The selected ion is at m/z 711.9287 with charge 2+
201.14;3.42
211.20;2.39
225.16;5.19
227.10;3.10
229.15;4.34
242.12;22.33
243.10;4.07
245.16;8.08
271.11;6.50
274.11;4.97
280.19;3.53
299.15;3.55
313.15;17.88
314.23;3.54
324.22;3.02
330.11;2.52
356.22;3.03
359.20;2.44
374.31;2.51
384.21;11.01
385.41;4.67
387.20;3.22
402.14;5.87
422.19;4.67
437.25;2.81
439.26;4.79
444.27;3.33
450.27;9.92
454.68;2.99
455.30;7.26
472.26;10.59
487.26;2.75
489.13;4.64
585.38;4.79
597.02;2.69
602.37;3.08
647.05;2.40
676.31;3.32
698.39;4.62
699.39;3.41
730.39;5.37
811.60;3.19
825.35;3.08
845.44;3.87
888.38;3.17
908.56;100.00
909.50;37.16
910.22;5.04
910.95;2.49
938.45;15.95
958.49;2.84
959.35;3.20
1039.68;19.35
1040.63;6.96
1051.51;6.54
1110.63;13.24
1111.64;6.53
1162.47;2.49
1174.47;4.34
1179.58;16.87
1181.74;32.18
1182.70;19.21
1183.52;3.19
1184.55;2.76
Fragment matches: b2-NH3 (225.16); b2 (242.12); y2-NH3 (271.11); b3 (313.15); a4 (356.22); b4 (384.21); y4 (472.26); a5 (487.26); y5 (585.38); y6 (698.39); y7 (811.60); y8 (908.56); y8 iso1 (909.50); y9 (1039.68); y9 iso1 (1040.63); y10 (1110.63); y10 iso1 (1111.64); y11 (1181.74); y11 iso1 (1182.70)
Candidates, best first:
#1 IQAAMPILLPSLR	very strong, 99%
Modified residues: none
Chemical formula: C65H115N17O16S
Precursor mass error: +0.0 ppm
Intensity explained: 62%
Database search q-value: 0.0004
Residues the ladder does not order: I1-Q2, P10-R13

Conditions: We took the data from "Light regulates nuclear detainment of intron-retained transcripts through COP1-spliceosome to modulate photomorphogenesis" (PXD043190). The sample was taken from Arabidopsis thaliana. For digestion, trypsin was used. Acquisition details: instrument Orbitrap Fusion, fragmentation HCD. Fragment masses are of low resolution, good to about 0.5 m/z.